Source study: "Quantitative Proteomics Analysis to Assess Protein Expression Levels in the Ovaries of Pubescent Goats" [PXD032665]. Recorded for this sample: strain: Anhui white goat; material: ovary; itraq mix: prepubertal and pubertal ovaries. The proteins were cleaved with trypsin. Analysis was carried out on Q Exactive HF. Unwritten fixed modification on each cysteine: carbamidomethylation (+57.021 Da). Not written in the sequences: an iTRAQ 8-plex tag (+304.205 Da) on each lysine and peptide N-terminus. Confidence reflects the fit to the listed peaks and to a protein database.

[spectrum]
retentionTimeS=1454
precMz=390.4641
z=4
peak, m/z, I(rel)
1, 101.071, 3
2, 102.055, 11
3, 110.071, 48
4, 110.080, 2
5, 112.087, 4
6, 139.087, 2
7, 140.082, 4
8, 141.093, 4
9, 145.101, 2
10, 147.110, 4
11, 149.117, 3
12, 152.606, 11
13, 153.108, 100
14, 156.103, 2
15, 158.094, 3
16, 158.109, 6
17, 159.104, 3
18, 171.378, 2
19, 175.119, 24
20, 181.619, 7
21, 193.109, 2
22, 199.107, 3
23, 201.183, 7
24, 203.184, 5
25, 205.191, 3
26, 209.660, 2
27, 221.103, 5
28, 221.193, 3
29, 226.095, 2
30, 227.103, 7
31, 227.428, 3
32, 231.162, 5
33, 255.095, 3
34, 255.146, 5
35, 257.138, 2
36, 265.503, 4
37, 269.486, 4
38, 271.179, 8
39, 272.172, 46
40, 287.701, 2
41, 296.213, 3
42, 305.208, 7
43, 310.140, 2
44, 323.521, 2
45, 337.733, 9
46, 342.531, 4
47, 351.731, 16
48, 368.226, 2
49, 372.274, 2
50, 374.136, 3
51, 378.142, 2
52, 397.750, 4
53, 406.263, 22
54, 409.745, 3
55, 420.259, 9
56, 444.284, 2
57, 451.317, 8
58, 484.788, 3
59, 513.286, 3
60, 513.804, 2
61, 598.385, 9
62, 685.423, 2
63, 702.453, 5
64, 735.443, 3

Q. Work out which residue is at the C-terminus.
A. Arginine, i.e. R.

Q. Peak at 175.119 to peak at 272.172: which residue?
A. The match is proline (P): gap 97.053, residue mass 97.053.

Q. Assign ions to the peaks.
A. y1 at 175.119, y2 at 272.172, b1++ at 231.162, b2++ at 287.701, b3 at 702.453, b3++ at 351.731, b4++ at 420.259, b5++ at 484.788, b5+++ at 323.521, b6++ at 513.286, b6+++ at 342.531, y1-NH3 at 158.094, y2-NH3 at 255.146, b3-NH3 at 685.423, immonium Q at 101.071, immonium E at 102.055, immonium H at 110.071, immonium R-NH3 at 112.087

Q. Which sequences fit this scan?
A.
* RLQHEGFDPR, 0.99

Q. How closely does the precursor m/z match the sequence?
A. The computed m/z is 390.4652; the error is therefore -2.9 ppm.

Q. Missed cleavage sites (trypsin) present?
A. Missed cleavages: 1; C-terminal to R1.

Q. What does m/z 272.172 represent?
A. m/z: 272.172 | Ion: y2 | Description: the last 2 residues (PR), charge 1+